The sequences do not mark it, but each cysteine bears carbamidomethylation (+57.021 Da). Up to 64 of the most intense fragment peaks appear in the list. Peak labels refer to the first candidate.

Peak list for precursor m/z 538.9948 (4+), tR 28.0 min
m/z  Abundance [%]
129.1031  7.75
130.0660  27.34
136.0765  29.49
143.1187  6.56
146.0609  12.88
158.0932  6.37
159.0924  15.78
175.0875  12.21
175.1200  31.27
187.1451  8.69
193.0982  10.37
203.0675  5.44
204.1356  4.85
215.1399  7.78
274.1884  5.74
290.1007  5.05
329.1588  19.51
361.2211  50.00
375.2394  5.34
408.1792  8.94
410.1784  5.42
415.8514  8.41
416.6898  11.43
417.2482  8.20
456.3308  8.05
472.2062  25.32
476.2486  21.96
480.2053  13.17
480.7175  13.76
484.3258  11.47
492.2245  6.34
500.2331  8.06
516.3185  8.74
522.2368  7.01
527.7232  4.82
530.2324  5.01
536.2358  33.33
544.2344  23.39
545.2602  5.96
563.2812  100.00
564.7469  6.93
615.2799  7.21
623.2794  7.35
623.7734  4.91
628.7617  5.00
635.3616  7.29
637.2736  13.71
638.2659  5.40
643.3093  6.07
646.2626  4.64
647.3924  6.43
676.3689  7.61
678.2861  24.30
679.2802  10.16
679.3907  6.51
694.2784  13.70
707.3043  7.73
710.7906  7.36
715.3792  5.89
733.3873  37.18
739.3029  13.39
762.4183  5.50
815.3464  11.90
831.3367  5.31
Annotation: y1 175.1200, y2 274.1884, y3 361.2211, y4 476.2486, y5 563.2812, y6 676.3689, y7 733.3873, b3 329.1588, b4 492.2245, b6 678.2861, b7 815.3464, b7++ 408.1792, b8++ 472.2062, b9++ 536.2358, b10++ 637.2736, b11++ 710.7906, b12++ 739.3029, y1-NH3 158.0932, y7-H2O 715.3792, b9-NH3++ 527.7232, b10-NH3++ 628.7617, internal SD 203.0675, internal SDS 290.1007, imm. Y 136.0765, imm. W 159.0924
Ranked matches:
  RGDYADHQQW(+15.99)M(+15.99)GLSDSVR, moderate, 65%
  RGDYADH(+15.99)QQWM(+15.99)GLSDSVR, very low, 10%
  none of these, very low, 25%
Same sequence; the site is what is uncertain.

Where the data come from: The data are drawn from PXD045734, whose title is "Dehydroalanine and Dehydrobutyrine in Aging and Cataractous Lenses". Source species: Homo sapiens. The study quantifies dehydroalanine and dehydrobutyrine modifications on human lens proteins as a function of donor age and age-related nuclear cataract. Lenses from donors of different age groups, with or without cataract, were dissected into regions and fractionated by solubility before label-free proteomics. Recorded for this sample: material: lens fiber cells; extract: urea-insoluble fraction. Protein cleavage by trypsin. For these measurements the instrument was Q Exactive and fragmentation was done by HCD.